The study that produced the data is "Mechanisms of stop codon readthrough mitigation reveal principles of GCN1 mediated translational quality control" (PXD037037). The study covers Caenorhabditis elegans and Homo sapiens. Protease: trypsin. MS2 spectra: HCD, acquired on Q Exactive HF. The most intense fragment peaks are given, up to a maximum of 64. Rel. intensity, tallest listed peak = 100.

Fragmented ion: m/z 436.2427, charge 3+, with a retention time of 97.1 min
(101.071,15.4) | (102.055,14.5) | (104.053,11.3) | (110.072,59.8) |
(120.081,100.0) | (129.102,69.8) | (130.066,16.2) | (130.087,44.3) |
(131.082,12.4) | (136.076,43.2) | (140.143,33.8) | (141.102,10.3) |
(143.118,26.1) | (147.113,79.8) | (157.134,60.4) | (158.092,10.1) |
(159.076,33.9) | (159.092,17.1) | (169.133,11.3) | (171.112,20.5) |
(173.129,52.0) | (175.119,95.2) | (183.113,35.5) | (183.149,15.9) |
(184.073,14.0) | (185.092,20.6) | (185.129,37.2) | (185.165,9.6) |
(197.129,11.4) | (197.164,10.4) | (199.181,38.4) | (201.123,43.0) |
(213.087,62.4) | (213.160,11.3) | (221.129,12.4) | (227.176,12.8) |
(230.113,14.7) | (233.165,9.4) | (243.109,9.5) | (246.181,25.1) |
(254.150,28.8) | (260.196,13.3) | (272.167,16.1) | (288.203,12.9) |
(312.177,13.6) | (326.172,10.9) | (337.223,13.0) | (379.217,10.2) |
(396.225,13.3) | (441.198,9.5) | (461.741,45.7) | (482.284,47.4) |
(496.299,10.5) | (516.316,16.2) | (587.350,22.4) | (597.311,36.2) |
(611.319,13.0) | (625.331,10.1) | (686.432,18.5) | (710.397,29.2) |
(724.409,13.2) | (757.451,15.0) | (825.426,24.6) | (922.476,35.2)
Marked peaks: {"110.07": "H immonium", "158.09": "y(1)-NH3+", "173.13": "a(2)+", "175.12": "y(1)+", "183.11": "b(2)-H2O+", "201.12": "b(2)+", "254.15": "b(3)-H2O+", "312.18": "y(2)+", "326.17": "int. LPD", "441.20": "int. PDID", "461.74": "y(8)++", "482.28": "y(4)+", "597.31": "y(5)+", "922.48": "y(8)+"}
Proposed sequence: LSALPDIDGIHR
Estimated confidence: almost certain, 99%
Chemical formula: C57H95N17O18
Calculated monoisotopic mass: 1305.7041 Da
Error: +1.7 ppm
Explained intensity: 31%
Bonds covered: 6 of 11
Protein's organism: Caenorhabditis elegans
Precursor neutral mass: 1305.706 Da
Residues the ladder does not order: L1-S2, A3-L4, P5-I7, G9-I10